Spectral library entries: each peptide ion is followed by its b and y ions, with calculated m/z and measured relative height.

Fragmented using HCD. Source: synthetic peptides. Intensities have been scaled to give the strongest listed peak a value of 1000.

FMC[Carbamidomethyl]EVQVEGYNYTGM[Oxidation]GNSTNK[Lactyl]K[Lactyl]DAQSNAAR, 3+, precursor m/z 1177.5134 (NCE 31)
(175.119 392) (y1)
(246.156 364) (y2)
(279.116 11) (b2)
(317.193 333) (y3)
(431.236 239) (y4)
(518.268 895) (y5)
(616.815 147) (y10 2+)
(646.327 297) (y6)
(673.837 176) (y11 2+)
(717.364 411) (y7)
(767.876 48) (y13 2+)
(832.391 1000) (y8)
(853.409 70) (y15 2+)
(955.437 14) (y17 2+)
(1032.507 652) (y9)
(1080.449 64) (b9)
(1087.493 109) (y19 2+)
(1144.514 123) (y20 2+)
(1232.623 270) (y10)
(1250.017 45) (b21 2+)
(1254.556 29) (y22 2+)
(1319.078 119) (y23 2+)
(1346.666 281) (y11)
(1534.746 123) (y13)
(1648.789 35) (y14)
(1705.810 49) (y15)

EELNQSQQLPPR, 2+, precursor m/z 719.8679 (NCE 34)
(175.119 511) (y1)
(259.092 213) (b2)
(272.172 51) (y2)
(369.224 1000) (y3)
(482.309 99) (y4)
(610.367 88) (y5)
(614.278 38) (b5)
(738.426 90) (y6)
(825.458 327) (y7)
(953.516 134) (y8)
(1067.559 260) (y9)
(1180.643 74) (y10)

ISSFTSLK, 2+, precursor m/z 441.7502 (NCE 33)
(147.113 161) (y1)
(201.123 236) (b2)
(260.197 141) (y2)
(347.229 186) (y3)
(448.277 171) (y4)
(682.377 485) (y6)
(769.409 1000) (y7)

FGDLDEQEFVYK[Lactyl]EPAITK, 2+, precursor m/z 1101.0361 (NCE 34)
(147.113 523) (y1)
(248.160 536) (y2)
(320.124 572) (b3)
(529.334 1000) (y5)

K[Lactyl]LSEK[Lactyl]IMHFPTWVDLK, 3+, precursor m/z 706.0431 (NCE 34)
(147.113 670) (y1)
(201.123 416) (b3 2+)
(260.197 856) (y2)
(314.207 673) (b2)
(375.224 516) (y3)
(401.239 300) (b3)
(474.292 93) (y4)
(530.282 328) (b4)
(556.294 94) (b8 2+)
(571.803 78) (y9 2+)
(629.829 68) (b9 2+)
(660.372 220) (y5)
(730.398 160) (b5)
(761.419 119) (y6)
(793.924 115) (y12 2+)
(843.482 80) (b6)
(858.472 1000) (y7)
(901.961 445) (y14 2+)
(958.503 109) (y15 2+)
(1005.540 548) (y8)
(1142.599 410) (y9)
(1258.650 77) (b9)
(1273.640 325) (y10)
(1386.724 84) (y11)

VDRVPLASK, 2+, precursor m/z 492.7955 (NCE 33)
(147.113 992) (y1)
(234.145 826) (y2)
(284.166 324) (b5 2+)
(305.182 234) (y3)
(340.708 121) (b6 2+)
(371.204 314) (b3)
(376.227 43) (b7 2+)
(385.748 223) (y7 2+)
(418.266 48) (y4)
(470.272 315) (b4)
(515.319 193) (y5)
(567.325 46) (b5)
(680.409 591) (b6)
(751.446 1000) (b7)
(838.478 408) (b8)
(885.515 84) (y8)

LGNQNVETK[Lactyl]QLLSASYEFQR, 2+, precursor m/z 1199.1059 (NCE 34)
(171.113 60) (b2)
(175.119 418) (y1)
(285.156 103) (b3)
(303.178 137) (y2)
(413.214 135) (b4)
(450.246 376) (y3)
(527.257 94) (b5)
(579.289 148) (y4)
(626.326 174) (b6)
(742.352 214) (y5)
(829.384 422) (y6)
(856.416 42) (b8)
(900.421 389) (y7)
(987.453 1000) (y8)
(1100.537 753) (y9)
(1213.621 596) (y10)
(1341.680 571) (y11)
(1541.796 345) (y12)
(1642.844 459) (y13)
(1771.886 514) (y14)
(1870.954 156) (y15)

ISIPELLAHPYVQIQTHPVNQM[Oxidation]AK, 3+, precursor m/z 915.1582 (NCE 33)
(147.113 396) (y1)
(201.123 656) (b2)
(521.261 83) (y9 2+)
(607.287 183) (y5)
(706.355 132) (y6)
(803.408 1000) (y7)
(836.927 101) (y14 2+)
(885.454 668) (y15 2+)
(940.467 222) (y8)
(953.983 146) (y16 2+)
(974.567 129) (b9)
(989.502 236) (y17 2+)
(1041.515 229) (y9)
(1046.044 155) (y18 2+)
(1169.573 126) (y10)
(1215.634 697) (y21 2+)
(1769.900 344) (y15)

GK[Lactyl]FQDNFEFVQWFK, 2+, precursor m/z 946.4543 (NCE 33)
(147.113 192) (y1)
(258.145 1000) (b2)
(294.181 348) (y2)
(405.213 289) (b3)
(480.261 458) (y3)
(533.272 23) (b4)
(608.319 396) (y4)
(648.299 33) (b5)
(707.388 254) (y5)
(854.456 270) (y6)
(909.410 20) (b7)
(983.499 253) (y7)
(1130.567 183) (y8)
(1185.521 12) (b9)
(1244.610 172) (y9)
(1359.637 309) (y10)
(1487.695 109) (y11)
(1634.764 120) (y12)